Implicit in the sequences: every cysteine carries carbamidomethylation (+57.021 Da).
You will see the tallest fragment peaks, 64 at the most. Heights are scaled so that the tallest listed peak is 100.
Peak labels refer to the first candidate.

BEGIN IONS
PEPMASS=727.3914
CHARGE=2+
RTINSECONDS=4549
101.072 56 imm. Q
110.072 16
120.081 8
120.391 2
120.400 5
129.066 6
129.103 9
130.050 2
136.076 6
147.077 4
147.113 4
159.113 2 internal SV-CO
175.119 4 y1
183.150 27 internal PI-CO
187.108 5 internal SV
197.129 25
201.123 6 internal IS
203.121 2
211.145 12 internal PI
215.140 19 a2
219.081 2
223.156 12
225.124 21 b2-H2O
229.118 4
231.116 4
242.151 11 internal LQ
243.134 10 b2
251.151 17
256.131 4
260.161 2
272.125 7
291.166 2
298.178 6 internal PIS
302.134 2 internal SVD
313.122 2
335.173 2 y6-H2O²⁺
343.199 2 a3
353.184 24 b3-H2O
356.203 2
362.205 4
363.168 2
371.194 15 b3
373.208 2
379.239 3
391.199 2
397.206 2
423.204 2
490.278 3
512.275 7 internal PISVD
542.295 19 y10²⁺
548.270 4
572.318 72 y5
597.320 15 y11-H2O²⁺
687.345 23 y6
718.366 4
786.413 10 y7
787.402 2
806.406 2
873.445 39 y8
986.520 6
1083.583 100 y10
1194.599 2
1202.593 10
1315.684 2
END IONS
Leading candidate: ELQPISVDPATQR
Confidence: 99%
Mods: none | Calculated monoisotopic mass: 1452.7573 Da | Explained intensity: 72% | Bonds covered: 7 of 12 | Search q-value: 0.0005 | Termini: one end was not made by the enzyme

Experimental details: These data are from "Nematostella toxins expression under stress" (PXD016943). In terms of species, the sample is from Nematostella vectensis. Recorded for this sample: material: whole polyps (3 females pooled); strain: North Carolina population; treatment: control (20 °C, normal conditions). Digestion enzyme: trypsin. The fragmentation method was HCD, and the measurements were made on Q Exactive.